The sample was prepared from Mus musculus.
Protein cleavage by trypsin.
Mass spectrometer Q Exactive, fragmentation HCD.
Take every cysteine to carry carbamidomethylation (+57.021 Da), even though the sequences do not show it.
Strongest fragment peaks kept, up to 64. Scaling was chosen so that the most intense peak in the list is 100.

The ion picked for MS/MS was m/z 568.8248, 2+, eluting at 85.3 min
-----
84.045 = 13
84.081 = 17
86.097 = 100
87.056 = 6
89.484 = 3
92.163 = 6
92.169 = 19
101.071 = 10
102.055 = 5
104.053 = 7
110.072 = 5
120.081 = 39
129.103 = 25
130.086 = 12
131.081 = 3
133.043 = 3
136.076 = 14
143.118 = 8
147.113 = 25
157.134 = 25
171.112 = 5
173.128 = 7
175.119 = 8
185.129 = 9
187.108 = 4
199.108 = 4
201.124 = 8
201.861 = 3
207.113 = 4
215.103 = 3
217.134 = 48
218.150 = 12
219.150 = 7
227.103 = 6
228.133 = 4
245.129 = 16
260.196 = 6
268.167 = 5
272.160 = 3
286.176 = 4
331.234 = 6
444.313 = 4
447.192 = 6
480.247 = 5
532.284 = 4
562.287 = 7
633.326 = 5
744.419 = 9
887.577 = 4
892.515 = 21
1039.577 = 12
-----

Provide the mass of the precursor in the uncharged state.
The calculation (m/z − 1.00728) × 2 returns 1135.635 Da.

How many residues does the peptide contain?
10 residues long.

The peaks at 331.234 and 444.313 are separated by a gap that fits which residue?
Gap 113.079: leucine or isoleucine (L/I), residue mass 113.084.

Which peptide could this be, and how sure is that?
PFSDFVLALK 0.99

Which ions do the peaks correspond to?
84.081 [imm. K-NH3]; 86.097 [imm. L/I]; 120.081 [imm. F]; 129.103 [y1-H2O]; 130.086 [y1-NH3]; 147.113 [y1]; 157.134 [int(LA-CO)]; 185.129 [int(LA)]; 217.134 [a2]; 245.129 [b2]; 260.196 [y2]; 331.234 [y3]; 444.313 [y4]; 447.192 [b4]; 892.515 [y8]; 1039.577 [y9]

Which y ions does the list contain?
y1, y2, y3, y4, y8 and y9.

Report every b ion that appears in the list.
b2 and b4.

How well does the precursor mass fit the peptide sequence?
The m/z calculates to 568.8211, so the error is +6.4 ppm.

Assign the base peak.
m/z 86.097 = imm. L/I; the immonium ion of leucine or isoleucine.